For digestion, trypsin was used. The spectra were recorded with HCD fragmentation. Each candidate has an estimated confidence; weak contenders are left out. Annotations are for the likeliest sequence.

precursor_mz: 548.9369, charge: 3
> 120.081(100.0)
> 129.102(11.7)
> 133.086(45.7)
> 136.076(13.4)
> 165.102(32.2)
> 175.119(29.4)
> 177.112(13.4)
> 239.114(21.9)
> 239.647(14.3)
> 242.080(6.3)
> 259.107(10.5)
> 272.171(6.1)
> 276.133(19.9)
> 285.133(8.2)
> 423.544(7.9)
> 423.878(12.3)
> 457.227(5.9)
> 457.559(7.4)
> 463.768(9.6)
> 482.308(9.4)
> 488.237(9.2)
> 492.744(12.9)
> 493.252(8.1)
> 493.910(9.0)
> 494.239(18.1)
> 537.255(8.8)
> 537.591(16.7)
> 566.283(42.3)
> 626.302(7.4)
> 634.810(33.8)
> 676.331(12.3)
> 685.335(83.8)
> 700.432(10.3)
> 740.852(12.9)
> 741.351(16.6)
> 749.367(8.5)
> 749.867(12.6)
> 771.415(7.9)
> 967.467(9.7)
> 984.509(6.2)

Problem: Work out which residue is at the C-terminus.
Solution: R (arginine).

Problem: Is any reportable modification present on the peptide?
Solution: Nope.

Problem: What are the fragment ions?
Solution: 175.119: y1 +R | 239.647: y3^2 +FR | 492.744: y7^2 | 566.283: y8^2 +F | 634.810: y9^2 +H | 423.544: y9^3 | 685.335: y10^2 +T | 457.227: y10^3 | 749.367: y11^2 +Q | 276.133: b2 +FQ | 967.467: y7-NH3 | 626.302: y9-NH3^2 | 676.331: y10-H2O^2 | 740.852: y11-NH3^2 | 259.107: b2-NH3 | 239.114: internal TH | 285.133: internal HF | 120.081: imm F | 423.878: y9^3+i | 457.559: y10^3+i | 741.351: y11-NH3^2+i | 749.867: y11^2+i

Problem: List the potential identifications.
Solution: FQTHFTFEEFRR
Reliability: 0.99